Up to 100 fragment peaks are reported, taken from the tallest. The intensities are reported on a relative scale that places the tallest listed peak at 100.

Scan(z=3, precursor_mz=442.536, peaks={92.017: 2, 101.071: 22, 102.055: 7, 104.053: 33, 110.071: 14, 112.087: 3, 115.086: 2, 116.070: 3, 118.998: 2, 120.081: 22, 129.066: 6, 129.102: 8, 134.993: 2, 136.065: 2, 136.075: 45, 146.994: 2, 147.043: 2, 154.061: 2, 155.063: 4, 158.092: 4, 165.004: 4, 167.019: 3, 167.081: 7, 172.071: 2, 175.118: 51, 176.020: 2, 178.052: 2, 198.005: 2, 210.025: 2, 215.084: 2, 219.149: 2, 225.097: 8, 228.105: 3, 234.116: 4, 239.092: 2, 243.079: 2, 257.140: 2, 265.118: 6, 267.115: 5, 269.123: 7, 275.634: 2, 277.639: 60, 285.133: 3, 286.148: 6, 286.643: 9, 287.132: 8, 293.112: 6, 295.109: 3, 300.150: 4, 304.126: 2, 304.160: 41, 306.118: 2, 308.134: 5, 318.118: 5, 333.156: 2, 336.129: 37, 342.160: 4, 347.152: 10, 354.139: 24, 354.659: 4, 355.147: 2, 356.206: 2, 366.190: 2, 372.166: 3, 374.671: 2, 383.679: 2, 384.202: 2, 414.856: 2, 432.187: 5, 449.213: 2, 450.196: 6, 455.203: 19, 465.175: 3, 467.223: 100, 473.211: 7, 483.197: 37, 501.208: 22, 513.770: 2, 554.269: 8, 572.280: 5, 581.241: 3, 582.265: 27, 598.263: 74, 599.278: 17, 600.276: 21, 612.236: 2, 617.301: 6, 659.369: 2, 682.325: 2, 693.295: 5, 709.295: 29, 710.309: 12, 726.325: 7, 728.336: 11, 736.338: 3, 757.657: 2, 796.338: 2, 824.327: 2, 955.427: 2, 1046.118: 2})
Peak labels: {"101.071": "immonium Q", "102.055": "a1", "104.053": "immonium M", "110.071": "immonium H", "112.087": "immonium R-NH3", "120.081": "immonium F", "136.075": "immonium Y", "158.092": "y1-NH3", "175.118": "y1", "225.097": "SH internal", "234.116": "y3^2+", "257.140": "HF-CO internal", "265.118": "YE-CO internal", "267.115": "MY-CO internal", "285.133": "HF internal", "286.148": "y2-H2O", "287.132": "y2-NH3", "293.112": "YE internal", "295.109": "MY internal", "304.160": "y2", "336.129": "b3-H2O", "354.139": "b3", "354.659": "y5-H2O^2+", "355.147": "y5-NH3^2+", "372.166": "SHF internal", "384.202": "HFV internal", "449.213": "y3-H2O", "450.196": "y3-NH3", "467.223": "y3", "473.211": "a4", "483.197": "b4-H2O", "501.208": "b4", "572.280": "a5", "581.241": "y4-NH3", "582.265": "b5-H2O", "598.263": "y4", "600.276": "b5", "709.295": "y5-NH3", "726.325": "y5", "728.336": "b6", "955.427": "y7-NH3"}
Possible identities:
1. ESHFVQMYER, very strong
Mods: none | Formula: C58H84N16O18S | Theoretical neutral mass: 1324.5870 Da | Explained intensity: 72% | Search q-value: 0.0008 | Neutral mass: 1324.586 Da | Order taken from the database: E1-H3

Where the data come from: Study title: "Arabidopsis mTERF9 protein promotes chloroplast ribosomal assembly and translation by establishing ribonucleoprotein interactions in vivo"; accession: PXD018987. Species sampled: Arabidopsis thaliana. Proteins were proteolysed with trypsin. Instrument = Q Exactive.